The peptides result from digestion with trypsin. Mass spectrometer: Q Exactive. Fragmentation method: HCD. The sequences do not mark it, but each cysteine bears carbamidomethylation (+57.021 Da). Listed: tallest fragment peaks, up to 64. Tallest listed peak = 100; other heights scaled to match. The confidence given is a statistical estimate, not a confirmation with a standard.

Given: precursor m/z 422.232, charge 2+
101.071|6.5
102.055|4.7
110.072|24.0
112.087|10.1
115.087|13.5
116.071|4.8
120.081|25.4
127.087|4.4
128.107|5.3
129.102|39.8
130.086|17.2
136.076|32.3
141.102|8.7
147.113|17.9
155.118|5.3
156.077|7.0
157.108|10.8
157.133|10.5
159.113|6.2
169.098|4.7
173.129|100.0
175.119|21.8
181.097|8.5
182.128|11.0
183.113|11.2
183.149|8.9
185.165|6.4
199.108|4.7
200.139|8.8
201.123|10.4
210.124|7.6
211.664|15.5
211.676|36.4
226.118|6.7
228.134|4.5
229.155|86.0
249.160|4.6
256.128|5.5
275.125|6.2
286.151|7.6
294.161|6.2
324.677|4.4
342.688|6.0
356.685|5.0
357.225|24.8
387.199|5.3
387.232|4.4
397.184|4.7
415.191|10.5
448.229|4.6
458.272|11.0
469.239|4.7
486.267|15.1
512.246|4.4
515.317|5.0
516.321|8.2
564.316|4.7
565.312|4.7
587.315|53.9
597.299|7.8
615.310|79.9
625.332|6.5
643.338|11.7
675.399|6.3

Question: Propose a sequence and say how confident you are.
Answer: RSIEEPL
Estimated confidence: highly likely, 90%

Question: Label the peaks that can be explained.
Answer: 229.155 = y2, 615.310 = b5, 587.315 = a5, 357.225 = b3, 486.267 = b4, 458.272 = a4, 112.087 = Imm-R-NH3, 597.299 = b5-H2O, 356.685 = b6++, 102.055 = Imm-E, 469.239 = b4-NH3

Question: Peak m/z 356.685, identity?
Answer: The peak at m/z 356.685 is assigned to b6++, which represents the first 6 residues (RSIEEP), charge 2+.

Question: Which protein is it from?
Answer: Calmodulin (A0A1I8J6V6), residues 166 to 172; the same sequence is also encoded elsewhere (other genes: 1).